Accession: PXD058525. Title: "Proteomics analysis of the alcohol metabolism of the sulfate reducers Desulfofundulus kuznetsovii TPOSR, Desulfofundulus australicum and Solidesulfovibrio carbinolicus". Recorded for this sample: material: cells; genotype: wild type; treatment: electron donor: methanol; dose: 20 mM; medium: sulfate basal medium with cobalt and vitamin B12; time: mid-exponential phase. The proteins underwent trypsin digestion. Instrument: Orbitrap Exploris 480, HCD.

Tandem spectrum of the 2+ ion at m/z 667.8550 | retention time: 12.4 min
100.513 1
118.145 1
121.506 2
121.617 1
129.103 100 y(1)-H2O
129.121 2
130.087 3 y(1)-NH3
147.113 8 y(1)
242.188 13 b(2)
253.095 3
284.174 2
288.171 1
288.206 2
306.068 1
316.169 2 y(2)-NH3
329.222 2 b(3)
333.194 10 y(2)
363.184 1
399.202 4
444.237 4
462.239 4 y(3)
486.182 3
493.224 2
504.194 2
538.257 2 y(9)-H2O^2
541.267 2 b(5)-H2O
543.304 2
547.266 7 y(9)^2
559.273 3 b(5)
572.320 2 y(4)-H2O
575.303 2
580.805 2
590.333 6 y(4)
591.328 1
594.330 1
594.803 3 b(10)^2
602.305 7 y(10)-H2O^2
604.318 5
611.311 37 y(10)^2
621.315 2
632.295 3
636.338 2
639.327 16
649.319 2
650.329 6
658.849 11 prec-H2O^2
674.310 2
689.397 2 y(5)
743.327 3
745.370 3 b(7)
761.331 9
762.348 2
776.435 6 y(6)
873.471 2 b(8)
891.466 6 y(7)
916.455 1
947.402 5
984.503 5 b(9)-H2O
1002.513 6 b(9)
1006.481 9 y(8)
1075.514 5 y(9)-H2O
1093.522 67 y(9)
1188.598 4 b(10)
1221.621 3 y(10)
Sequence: IKSDDSVKEWK
Probability: 99%
Mods: none; Monoisotopic mass: 1333.6878 Da; Error: +5.7 ppm; Bonds covered: 10 of 10; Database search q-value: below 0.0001; Protein: nitrite reductase (cytochrome; ammonia-forming) (C3Y92_17155, A0A4P6HQ15)